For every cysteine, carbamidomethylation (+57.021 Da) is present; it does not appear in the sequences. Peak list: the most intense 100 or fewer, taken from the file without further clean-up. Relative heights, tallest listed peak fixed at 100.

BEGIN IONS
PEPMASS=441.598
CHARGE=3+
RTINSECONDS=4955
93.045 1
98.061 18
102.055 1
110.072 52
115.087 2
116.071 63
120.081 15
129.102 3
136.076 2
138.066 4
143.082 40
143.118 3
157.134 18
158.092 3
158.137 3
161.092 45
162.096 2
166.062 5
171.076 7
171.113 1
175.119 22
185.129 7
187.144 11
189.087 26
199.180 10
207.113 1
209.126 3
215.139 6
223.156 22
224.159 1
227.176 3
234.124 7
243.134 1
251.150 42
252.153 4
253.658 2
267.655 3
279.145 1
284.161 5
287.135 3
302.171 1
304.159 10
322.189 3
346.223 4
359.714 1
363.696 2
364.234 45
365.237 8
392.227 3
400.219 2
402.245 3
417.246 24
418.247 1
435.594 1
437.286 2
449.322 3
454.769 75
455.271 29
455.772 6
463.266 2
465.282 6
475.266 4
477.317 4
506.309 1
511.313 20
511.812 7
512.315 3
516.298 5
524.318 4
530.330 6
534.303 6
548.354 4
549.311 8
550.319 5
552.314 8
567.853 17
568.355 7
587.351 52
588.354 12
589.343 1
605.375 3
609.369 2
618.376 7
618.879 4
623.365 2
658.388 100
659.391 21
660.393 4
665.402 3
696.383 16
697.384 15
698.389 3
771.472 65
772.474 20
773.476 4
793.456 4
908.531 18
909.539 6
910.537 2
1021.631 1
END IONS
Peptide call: STLLHIAGLLER
Estimated probability: 0.99
Other candidates: none close
PTMs: none; Calculated monoisotopic mass: 1321.7718 Da; Share of listed intensity explained: 79%; Bond coverage: 11 of 11; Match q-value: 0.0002; Order not shown by the fragments: none
Ion assignments: 175.119 y1, 304.159 y2, 417.246 y3, 209.126 y3++, 530.330 y4, 587.351 y5, 658.388 y6, 771.472 y7, 908.531 y8, 454.769 y8++, 511.313 y9++, 567.853 y10++, 618.376 y11++, 189.087 b2, 302.171 b3, 552.314 b5, 665.402 b6, 793.456 b8, 158.092 y1-NH3, 287.135 y2-NH3, 400.219 y3-NH3, 609.369 y11-H2O++, 171.076 b2-H2O, 284.161 b3-H2O, 534.303 b5-H2O, 267.655 b5-H2O++, 359.714 b7-H2O++, 161.092 a2, 524.318 a5, 435.594 parent-H2O+++, 143.118 int(GL-CO), 157.134 int(IA-CO), 171.113 int(GL), 185.129 int(IA), 187.144 int(TL-CO), 199.180 int(LL-CO), 215.139 int(TL), 223.156 int(LH-CO), 227.176 int(LL), 243.134 int(LE), 251.150 int(LH), 322.189 int(HIA), 364.234 int(LLH), 465.282 int(TLLH), 477.317 int(LLHI), 102.055 imm(E), 110.072 imm(H), 158.137 int(IA-CO) 13C, 162.096 a2 13C, 224.159 int(LH-CO) 13C, 252.153 int(LH) 13C, 365.237 int(LLH) 13C, 418.247 y3 13C, 455.271 y8++ 13C, 455.772 y8++ 13C2, 511.812 y9++ 13C, 512.315 y9++ 13C2, 568.355 y10++ 13C, 588.354 y5 13C, 618.879 y11++ 13C, 659.391 y6 13C, 660.393 y6 13C2, 772.474 y7 13C, 773.476 y7 13C2, 909.539 y8 13C, 910.537 y8 13C2

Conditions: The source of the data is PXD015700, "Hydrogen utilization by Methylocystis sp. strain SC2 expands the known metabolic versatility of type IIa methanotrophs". The sample was sourced from Methylocystis hydrogenophila. Recorded for this sample: strain: SC2; material: cells. Proteins were subjected to digestion with trypsin. Measured on Q Exactive.